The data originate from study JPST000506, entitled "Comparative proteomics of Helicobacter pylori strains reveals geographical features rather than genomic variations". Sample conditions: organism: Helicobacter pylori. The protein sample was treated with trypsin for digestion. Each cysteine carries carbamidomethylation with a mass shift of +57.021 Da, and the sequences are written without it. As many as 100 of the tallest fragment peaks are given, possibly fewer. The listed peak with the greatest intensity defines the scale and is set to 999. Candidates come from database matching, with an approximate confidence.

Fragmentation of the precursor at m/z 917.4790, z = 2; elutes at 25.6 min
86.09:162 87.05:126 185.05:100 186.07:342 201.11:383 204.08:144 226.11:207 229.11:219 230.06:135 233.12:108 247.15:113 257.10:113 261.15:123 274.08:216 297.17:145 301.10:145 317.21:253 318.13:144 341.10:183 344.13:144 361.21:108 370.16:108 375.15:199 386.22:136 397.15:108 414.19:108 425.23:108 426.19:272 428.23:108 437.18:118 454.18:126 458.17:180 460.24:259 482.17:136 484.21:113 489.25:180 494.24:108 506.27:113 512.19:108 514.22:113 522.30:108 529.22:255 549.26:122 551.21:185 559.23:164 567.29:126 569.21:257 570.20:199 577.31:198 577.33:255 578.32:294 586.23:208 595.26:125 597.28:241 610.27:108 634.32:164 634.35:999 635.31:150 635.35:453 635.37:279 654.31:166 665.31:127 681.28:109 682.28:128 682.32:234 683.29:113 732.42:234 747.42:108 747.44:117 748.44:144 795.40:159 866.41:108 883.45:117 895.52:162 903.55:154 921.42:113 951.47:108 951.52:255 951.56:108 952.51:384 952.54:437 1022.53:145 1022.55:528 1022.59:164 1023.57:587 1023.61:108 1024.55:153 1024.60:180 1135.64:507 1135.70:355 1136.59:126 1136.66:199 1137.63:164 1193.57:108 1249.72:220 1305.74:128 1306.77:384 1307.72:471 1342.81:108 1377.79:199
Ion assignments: 317.21 = y3; 577.33 = y5; 634.35 = y6; 747.44 = y7; 951.52 = y9; 1022.55 = y10; 1135.64 = y11; 1305.74 = y13; 458.17 = b4; 529.22 = b5; 586.23 = b6; 883.45 = b9; 512.19 = b5-NH3; 569.21 = b6-NH3; 866.41 = b9-NH3; 86.09 = imm L/I
What it could be: {"DLDNAGLIAGFIGPYGLK": "90%"}
Elemental formula: C85H132N20O25 | Matched intensity: 23% | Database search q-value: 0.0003 | Source protein: Proline--tRNA ligase (proS, A0AB37UZR5) | Position in protein: 330-347 | Organism: Helicobacter pylori | Stretches of unproven order: D1-N4, G10-F11, P14-Y15, G16-K18